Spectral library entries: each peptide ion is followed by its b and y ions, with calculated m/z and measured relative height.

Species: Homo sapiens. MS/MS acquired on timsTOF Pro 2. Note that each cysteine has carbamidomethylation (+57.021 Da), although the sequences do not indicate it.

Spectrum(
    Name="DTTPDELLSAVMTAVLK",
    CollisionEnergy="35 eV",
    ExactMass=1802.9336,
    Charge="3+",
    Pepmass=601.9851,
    mz_array=[318.130,359.265,430.302,530.209,531.350,659.252,662.391,761.459,772.336,832.496,885.420,919.528,972.452,1032.612],
    intensity_array=[33,31,35,32,100,47,43,37,51,17,37,83,14,9],
    ann=["b3","y3","y4","b5","y5","b6","y6","y7","b7","y8","b8","y9","b9","y10"]
)

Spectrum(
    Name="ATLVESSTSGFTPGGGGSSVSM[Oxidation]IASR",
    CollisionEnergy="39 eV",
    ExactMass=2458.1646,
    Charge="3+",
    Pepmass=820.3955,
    mz_array=[286.176,333.188,446.272,534.261,591.283,639.809,680.340,690.333,779.408,866.440,876.431,953.472,1037.971,1067.515,1124.536,1181.558,1181.568,1278.611,1278.621],
    intensity_array=[11,31,50,51,100,72,46,32,37,35,46,35,44,44,33,41,35,21,14],
    ann=["b3","y3","y4","y11^2","y13^2","y14^2","y6","y15^2","y7","y8","b9","y9","y22^2","y11","y12","y13","b12","y14","b13"]
)

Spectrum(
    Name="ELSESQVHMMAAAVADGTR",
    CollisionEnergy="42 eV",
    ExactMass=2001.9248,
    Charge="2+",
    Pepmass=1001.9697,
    mz_array=[333.188,448.215,674.299,773.368,831.432,910.427,1093.513,1172.507,1230.572,1243.545,1329.640],
    intensity_array=[100,65,26,46,63,31,8,27,56,16,7],
    ann=["y3","y4","b6","b7","y9","b8","y11","b10","y12","b11","y13"]
)

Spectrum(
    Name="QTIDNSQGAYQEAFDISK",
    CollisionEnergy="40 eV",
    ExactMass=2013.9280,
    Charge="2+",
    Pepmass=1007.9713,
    mz_array=[230.114,234.145,343.198,347.229,458.225,462.256,572.267,609.324,659.299,680.361,787.358,809.404,844.380,915.417,937.463,1078.480,1100.526,1171.563,1206.539,1228.584,1335.581,1356.643,1406.618,1443.675,1553.687,1557.718,1668.714,1672.745],
    intensity_array=[29,42,27,62,56,92,59,88,57,83,18,11,15,23,100,11,47,28,26,75,12,23,12,21,12,15,5,10],
    ann=["b2","y2","b3","y3","b4","y4","b5","y5","b6","y6","b7","y7","b8","b9","y8","b10","y9","y10","b11","y11","b12","y12","b13","y13","b14","y14","b15","y15"]
)

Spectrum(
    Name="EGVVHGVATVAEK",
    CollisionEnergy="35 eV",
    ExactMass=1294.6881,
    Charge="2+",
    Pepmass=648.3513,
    mz_array=[347.193,385.208,522.267,579.289,678.357,749.394,774.436,911.495,1109.631,1149.590],
    intensity_array=[93,100,97,36,45,83,86,45,40,50],
    ann=["y3","b4","b5","b6","b7","b8","y8","y9","y11","b12"]
)